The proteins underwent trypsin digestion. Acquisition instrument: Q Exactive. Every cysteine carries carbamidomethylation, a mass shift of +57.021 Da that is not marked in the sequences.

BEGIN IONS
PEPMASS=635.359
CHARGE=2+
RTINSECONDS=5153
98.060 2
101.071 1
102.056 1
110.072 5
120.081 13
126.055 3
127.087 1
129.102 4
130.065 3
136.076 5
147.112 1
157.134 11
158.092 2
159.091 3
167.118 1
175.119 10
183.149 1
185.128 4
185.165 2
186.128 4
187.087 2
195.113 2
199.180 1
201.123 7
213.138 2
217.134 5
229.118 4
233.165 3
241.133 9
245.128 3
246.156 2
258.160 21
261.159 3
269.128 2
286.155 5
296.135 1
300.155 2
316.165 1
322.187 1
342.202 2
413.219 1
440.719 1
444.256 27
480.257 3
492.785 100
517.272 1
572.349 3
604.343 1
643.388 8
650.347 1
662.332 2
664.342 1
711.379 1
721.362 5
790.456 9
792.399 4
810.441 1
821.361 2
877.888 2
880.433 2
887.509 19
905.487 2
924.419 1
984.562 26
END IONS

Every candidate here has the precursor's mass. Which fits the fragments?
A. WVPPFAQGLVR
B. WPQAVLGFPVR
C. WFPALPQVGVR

Candidate A: WVPPFAQGLVR. Compare the matched b and y ions: 10 for A, 1 for B and 1 for C.

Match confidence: very strong, 99%
Peak identities: 101.071: immonium Q, 120.081: immonium F, 158.092: y1-NH3, 159.091: immonium W, 167.118: internal PP-CO, 175.119: y1, 195.113: internal PP, 217.134: internal PF-CO, 245.128: internal PF, 258.160: a2, 286.155: b2, 316.165: internal PFA, 413.219: internal PPFA, 444.256: y8²⁺, 480.257: b4, 492.785: y9²⁺, 572.349: y5, 643.388: y6, 790.456: y7, 887.509: y8, 984.562: y9